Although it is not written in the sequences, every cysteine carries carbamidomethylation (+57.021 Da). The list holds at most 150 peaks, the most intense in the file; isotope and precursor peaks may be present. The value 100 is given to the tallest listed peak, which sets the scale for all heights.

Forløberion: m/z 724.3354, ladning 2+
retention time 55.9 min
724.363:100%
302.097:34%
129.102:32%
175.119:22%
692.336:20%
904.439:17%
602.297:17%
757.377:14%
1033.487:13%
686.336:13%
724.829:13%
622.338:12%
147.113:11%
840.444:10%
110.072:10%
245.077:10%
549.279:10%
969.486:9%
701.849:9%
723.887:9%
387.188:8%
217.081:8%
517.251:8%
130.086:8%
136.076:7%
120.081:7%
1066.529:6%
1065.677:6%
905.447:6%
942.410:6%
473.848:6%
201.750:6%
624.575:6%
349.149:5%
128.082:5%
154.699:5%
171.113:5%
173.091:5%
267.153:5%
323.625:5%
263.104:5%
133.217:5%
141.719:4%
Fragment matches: 110.07: imm. H, 120.08: imm. F, 171.11: int(GL), 175.12: y1, 217.08: a2, 245.08: b2, 302.10: b3, 517.25: y8(2+), 549.28: y4, 602.30: y10(2+), 622.34: y5-CH4SO, 686.34: y5, 692.34: prec-CH4SO(2+), 757.38: y6, 840.44: y7-CH4SO, 904.44: y7, 905.45: y7 13C, 969.49: y8-CH4SO, 1033.49: y8
Putative peptide: DEGLEFAHNM(+15.99)IR 99%
Theoretical neutral mass: 1446.6562 Da
Observed mass: 1446.656 Da

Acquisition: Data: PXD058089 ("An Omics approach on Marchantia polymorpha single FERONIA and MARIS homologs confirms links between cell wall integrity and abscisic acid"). The sample was obtained from Marchantia polymorpha. Conditions of this sample: run type: fraction series; material: thallus with rhizoids; pooled conditions: Tak-1, Tak-2, Mpfer-1, Mpmri-1; extract: strong cation exchange fractionation; fraction: SCX fraction 8. enzyme=trypsin. Setup: Q Exactive Plus, HCD.